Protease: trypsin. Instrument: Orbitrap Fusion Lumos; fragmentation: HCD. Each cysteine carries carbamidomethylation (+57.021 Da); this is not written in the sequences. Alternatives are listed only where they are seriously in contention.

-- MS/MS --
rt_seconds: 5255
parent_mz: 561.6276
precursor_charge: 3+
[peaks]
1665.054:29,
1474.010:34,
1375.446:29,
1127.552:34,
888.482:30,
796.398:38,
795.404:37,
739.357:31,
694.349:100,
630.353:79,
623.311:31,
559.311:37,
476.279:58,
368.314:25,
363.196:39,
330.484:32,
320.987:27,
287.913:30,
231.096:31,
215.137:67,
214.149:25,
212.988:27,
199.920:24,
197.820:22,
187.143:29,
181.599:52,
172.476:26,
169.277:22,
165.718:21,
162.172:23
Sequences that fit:
#1 LTEIVANFTAM(+15.99)ISTR, probability 99%
Modified residues: oxidation on M11
Elemental formula: C73H123N19O24S
Monoisotopic mass: 1681.8709 Da
Residues whose order the peaks leave open: L1-T2, E3-V5, A6-F8, S13-R15
Ion assignments: 694.349 -> y(6); 630.353 -> y(6)-64; 215.137 -> b(2); 476.279 -> y(4); 363.196 -> y(3); 795.404 -> y(7); 1127.552 -> y(10); 623.311 -> y(5); 888.482 -> b(8); 187.143 -> a(2)